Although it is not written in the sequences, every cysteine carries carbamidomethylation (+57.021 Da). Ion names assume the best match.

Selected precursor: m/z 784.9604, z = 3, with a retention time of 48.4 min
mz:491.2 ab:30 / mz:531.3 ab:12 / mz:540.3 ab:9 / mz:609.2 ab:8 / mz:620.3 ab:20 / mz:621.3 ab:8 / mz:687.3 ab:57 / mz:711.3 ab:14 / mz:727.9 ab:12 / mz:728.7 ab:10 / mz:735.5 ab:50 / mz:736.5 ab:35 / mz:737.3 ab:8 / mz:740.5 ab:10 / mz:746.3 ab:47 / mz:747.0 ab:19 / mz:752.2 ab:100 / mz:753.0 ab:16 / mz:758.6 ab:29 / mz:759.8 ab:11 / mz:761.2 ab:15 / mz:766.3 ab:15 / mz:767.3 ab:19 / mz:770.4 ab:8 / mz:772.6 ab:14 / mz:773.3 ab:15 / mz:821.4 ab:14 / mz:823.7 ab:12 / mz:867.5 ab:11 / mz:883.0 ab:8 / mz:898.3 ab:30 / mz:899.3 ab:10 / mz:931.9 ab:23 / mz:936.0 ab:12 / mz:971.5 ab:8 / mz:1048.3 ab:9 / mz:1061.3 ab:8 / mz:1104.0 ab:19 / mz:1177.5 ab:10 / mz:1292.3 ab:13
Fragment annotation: 491.2 -> y4; 620.3 -> y5; 898.3 -> y7; 1061.3 -> y8; 531.3 -> y8++; 823.7 -> y13++; 936.0 -> y15++; 971.5 -> y16++; 1048.3 -> b10; 1177.5 -> b11; 1292.3 -> b12; 867.5 -> b15++; 931.9 -> b16++; 1104.0 -> b19++; 609.2 -> b7-H3PO4; 821.4 -> b9-H3PO4; 883.0 -> b16-H3PO4++; 540.3 -> b6 or b11-H3PO4++; 766.3 -> y6-NH3 or y12-H2O++; 752.2 -> precursor-H3PO4+++; 621.3 -> y5 isotope; 899.3 -> y7 isotope
Interpretation: PENAAGS[Phospho]PDEEDYDYESQEK
Certainty: 0.99
Modifications: phosphorylation on S7; Calculated mass: 2351.8591 Da; Precursor mass error: +0.1 ppm; Matched intensity: 50%; Source protein: Microtubule-associated protein 1B (Map1b, P14873); Taxon: Mus musculus

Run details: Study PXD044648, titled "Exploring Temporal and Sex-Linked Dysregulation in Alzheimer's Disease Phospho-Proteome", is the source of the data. The specimen is from Mus musculus. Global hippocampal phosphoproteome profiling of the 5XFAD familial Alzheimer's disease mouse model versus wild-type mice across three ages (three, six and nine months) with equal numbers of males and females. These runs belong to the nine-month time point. Recorded for this sample: material: hippocampus; time: 9 months of age; extract: TiO2-enriched phosphopeptides. The proteins underwent trypsin digestion. Which instrument and fragmentation? LTQ Orbitrap Elite and CID. Expect fragment mass errors of up to 0.5 m/z.